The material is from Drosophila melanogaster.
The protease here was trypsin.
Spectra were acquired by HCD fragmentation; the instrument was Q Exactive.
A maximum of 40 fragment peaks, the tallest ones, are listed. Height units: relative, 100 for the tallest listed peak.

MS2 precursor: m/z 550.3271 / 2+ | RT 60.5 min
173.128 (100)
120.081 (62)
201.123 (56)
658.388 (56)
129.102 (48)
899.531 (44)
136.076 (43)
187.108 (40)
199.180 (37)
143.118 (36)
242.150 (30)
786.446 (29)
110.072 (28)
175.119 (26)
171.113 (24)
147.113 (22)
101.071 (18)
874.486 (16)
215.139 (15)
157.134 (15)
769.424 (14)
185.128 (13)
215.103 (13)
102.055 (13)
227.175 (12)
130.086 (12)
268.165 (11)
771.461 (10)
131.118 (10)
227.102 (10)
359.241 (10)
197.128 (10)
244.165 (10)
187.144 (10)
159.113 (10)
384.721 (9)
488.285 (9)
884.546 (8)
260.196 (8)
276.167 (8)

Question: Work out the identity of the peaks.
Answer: 173.128 (a2) | 201.123 (b2) | 658.388 (y6) | 899.531 (y8) | 786.446 (y7) | 175.119 (y1) | 101.071 (imm Q) | 769.424 (y7-NH3) | 102.055 (imm E) | 359.241 (y3) | 384.721 (y7-H2O++) | 488.285 (y4)

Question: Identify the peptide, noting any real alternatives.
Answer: TVLQGLEALR (0.99)

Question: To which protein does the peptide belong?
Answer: Kinesin light chain (Klc, P46824), residues 15 to 24.

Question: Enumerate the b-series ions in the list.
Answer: b2.